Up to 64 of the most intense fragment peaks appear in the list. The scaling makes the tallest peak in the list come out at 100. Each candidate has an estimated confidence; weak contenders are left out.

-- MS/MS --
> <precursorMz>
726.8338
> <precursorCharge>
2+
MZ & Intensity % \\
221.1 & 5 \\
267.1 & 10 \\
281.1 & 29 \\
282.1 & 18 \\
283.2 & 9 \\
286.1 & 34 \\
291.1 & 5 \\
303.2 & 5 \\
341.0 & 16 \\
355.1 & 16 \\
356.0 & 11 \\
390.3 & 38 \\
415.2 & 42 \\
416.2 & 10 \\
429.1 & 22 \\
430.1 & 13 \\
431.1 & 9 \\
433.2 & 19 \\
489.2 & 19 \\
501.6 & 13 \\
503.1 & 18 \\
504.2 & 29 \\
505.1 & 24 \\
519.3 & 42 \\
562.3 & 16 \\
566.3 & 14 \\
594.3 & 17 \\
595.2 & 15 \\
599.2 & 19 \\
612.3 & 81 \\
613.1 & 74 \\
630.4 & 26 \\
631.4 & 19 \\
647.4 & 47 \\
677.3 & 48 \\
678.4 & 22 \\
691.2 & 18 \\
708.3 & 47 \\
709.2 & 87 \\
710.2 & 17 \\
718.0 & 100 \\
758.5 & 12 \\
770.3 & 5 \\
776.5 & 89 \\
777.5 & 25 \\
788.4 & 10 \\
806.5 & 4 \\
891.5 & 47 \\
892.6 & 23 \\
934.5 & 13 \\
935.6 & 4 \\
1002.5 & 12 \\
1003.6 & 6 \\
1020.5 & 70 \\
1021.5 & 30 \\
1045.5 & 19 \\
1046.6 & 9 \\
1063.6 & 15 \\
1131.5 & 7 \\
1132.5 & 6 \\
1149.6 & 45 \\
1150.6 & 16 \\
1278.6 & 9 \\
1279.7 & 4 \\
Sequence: (fo)-FKEEDEKESQR, 90%
Mods: formylation on the N-terminus
Molecular formula: C60H93N17O25
Theoretical neutral mass: 1451.6529 Da
Error: +0.1 ppm
Cleavages seen: 9 of 10
Neutral mass: 1451.653 Da
Order not shown by the fragments: F1-K2
Peak identities: 718.0 = prec-H2O²⁺; 776.5 = y6; 1020.5 = y8; 677.3 = b5; 891.5 = y7; 647.4 = y5; 1149.6 = y9; 415.2 = b3-H2O; 519.3 = y4; 390.3 = y3; 1021.5 = y8 M+1; 630.4 = y5-NH3 or y10-H2O²⁺; 777.5 = y6 M+1; 892.6 = y7 M+1; 678.4 = b5 M+1; 433.2 = b3; 1045.5 = b8-H2O; 562.3 = b4; 1063.6 = b8; 934.5 = b7; 1002.5 = y8-H2O; 758.5 = y6-H2O; 788.4 = b6-H2O; 1046.6 = b8-H2O M+1; 1278.6 = b10; 1131.5 = y9-H2O; 1003.6 = y8-H2O M+1; 303.2 = y2; 935.6 = b7 M+1; 1279.7 = b10 M+1; 806.5 = b6

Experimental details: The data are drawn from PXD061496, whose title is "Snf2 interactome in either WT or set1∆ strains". Taxonomy: Saccharomyces cerevisiae. Conditions of this sample: material: Snf2-GFP affinity purification; extract: GFP nanobody pull-down, in-gel trypsin digest. The peptides come from proteins digested with trypsin. Recorded on Orbitrap Fusion. Low-resolution MS/MS; allow 0.5 m/z on fragment masses.